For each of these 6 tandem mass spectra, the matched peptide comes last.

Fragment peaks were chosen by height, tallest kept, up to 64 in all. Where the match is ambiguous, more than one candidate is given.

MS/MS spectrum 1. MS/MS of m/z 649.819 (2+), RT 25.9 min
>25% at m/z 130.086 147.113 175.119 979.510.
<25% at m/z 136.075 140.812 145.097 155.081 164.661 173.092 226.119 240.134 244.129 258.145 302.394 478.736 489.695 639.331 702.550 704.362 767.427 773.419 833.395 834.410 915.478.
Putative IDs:
1. ATM(ox)PDKSYLEK	very strong
Peak identities: 979.510: y8 | 147.113: y1 | 130.086: y1-NH3 | 136.075: immonium Y | 258.145: y2-H2O | 173.092: b2 | 244.129: int. DK | 155.081: b2-H2O | 145.097: a2 | 767.427: y6 | 704.362: int. PDKSYL | 639.331: y5

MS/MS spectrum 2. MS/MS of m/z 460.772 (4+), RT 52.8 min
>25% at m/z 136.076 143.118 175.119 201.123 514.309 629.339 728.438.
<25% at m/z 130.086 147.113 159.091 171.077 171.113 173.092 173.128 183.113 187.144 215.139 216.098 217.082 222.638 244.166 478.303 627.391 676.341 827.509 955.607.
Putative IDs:
1. GLNTLADTVKVTLGPKGR	strong
Peak identities: 143.118: a2 | 201.123: int. TV | 175.119: y1 | 728.438: y7 | 514.309: y5 | 187.144: int. TL-CO | 827.509: y8 | 173.128: int. TV-CO | 171.113: b2 | 955.607: y9 | 215.139: int. TL | 183.113: int. TV-H2O | 627.391: y6 | 217.082: int. DT | 478.303: y9(2+) | 216.098: int. NT

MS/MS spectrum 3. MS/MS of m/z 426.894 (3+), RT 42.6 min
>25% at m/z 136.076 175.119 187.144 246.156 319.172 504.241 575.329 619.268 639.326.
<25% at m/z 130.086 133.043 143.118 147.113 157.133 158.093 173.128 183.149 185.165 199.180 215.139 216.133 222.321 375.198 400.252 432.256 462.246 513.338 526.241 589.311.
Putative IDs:
1. SKIIAFDEEAR	very strong
Peak identities: 175.119: y1 | 246.156: y2 | 504.241: y4 | 619.268: y5 | 158.093: y1-NH3 | 375.198: y3 | 216.133: b2 | 513.338: b5

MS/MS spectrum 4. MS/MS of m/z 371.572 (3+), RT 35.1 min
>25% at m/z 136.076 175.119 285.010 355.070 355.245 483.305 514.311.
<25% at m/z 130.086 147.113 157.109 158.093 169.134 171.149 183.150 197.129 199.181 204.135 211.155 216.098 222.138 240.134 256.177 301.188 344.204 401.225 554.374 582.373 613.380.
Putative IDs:
1. RVVQVLSRR	very strong
Peak identities: 175.119: y1 | 483.305: b4 | 355.245: b3 | 514.311: y4-NH3 | 401.225: y3-NH3 | 554.374: a5 | 157.109: y1-H2O | 582.373: b5 | 613.380: y5-NH3 | 256.177: b2 | 158.093: y1-NH3

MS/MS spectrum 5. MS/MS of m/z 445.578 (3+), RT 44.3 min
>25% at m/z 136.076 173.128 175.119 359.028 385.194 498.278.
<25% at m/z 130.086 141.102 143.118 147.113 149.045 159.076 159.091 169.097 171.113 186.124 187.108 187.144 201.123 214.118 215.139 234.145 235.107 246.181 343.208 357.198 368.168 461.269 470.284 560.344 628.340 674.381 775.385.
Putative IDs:
1. RNNIYNVNISK	very strong
Peak identities: 136.076: immonium Y | 385.194: b3 | 173.128: int. IS-CO | 498.278: b4 | 470.284: a4 | 147.113: y1 | 130.086: y1-NH3 | 234.145: y2 | 357.198: a3 | 214.118: int. NV | 201.123: int. IS | 674.381: y6 | 461.269: y4 | 368.168: b3-NH3 | 186.124: int. NV-CO | 775.385: b6 | 560.344: y5

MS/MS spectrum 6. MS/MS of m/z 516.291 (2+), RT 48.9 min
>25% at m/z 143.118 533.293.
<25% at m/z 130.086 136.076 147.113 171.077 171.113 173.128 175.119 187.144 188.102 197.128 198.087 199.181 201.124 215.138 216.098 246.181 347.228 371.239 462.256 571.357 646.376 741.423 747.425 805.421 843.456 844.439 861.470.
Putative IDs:
1. GLNTLADTVK	very strong
Peak identities: 143.118: a2 | 533.293: y5 | 646.376: y6 | 147.113: y1 | 861.470: y8 | 747.425: y7 | 171.113: b2 | 130.086: y1-NH3 | 187.144: int. TL-CO | 347.228: y3 | 844.439: y8-NH3 | 216.098: int. NT | 173.128: int. TV-CO | 843.456: y8-H2O | 246.181: y2 | 462.256: y4 | 201.124: int. TV | 215.138: int. TL | 198.087: int. NT-H2O | 188.102: int. NT-CO | 197.128: int. TL-H2O

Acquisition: The digesting enzyme was trypsin. These spectra were measured on Q Exactive.